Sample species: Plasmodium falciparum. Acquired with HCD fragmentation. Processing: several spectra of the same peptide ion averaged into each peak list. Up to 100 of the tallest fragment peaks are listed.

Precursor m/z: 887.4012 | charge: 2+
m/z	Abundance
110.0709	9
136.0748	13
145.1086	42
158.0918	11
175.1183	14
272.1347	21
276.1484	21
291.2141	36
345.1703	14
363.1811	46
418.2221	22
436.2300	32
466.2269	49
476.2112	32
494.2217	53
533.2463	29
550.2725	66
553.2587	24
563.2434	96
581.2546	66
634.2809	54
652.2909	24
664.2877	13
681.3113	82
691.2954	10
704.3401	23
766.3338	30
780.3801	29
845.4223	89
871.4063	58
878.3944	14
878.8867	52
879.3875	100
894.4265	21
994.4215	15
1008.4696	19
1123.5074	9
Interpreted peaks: 175.1183: y1 +R; 436.2300: y3 +FN; 550.2725: y4 +N; 681.3113: y5 +M; 780.3801: y6 +V; 894.4265: y7 +N; 1008.4696: y8 +N; 276.1484: b1 +[iTRAQ4plex]-M; 363.1811: b2 +S; 494.2217: b3 +M; 581.2546: b4 +S; 652.2909: b5 +A; 766.3338: b6 +N; 994.4215: b8 +NN; 158.0918: y1-NH3; 272.1347: y2-NH3; 418.2221: y3-H2O; 533.2463: y4-NH3; 664.2877: y5-NH3; 345.1703: b2-H2O; 476.2112: b3-H2O; 563.2434: b4-H2O; 634.2809: b5-H2O; 466.2269: a3; 553.2587: a4; 878.3944: precursor-H2O(2+); 878.8867: precursor-NH3(2+); 145.1086: whole tag; 879.3875: precursor-NH3(2+) 13C
Best candidate: [iTRAQ4plex]-MSMSANNNVMNFNR
Estimated probability: 0.99
Modifications: an iTRAQ 4-plex tag on the N-terminus
Molecular formula: C68[13C]3H116N23[15N]O23S3
Backbone bonds with an ion: 12 of 13
Order not fixed by the main ion series: F12-N13